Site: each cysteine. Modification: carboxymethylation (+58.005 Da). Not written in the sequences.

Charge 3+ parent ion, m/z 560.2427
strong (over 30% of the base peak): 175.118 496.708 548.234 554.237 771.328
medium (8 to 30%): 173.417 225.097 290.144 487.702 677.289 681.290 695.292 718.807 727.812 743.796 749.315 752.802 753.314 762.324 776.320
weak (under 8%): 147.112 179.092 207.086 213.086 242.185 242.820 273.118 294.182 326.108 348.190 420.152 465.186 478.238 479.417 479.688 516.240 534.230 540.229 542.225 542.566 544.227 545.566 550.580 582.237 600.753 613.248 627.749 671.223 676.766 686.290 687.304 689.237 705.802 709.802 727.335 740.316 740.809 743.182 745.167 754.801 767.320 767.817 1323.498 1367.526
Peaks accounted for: nothing assigned
Leading candidate: unassigned
Measured neutral mass: 1677.706 Da

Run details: Species of origin: Homo sapiens. Sample conditions: strain: adipose-derived mesenchymal stromal cells; material: conditioned medium; treatment: none (resting); extract: proteins retained on 3 kDa filter. Peptides were produced with trypsin as the protease. Spectra were acquired on Orbitrap Fusion.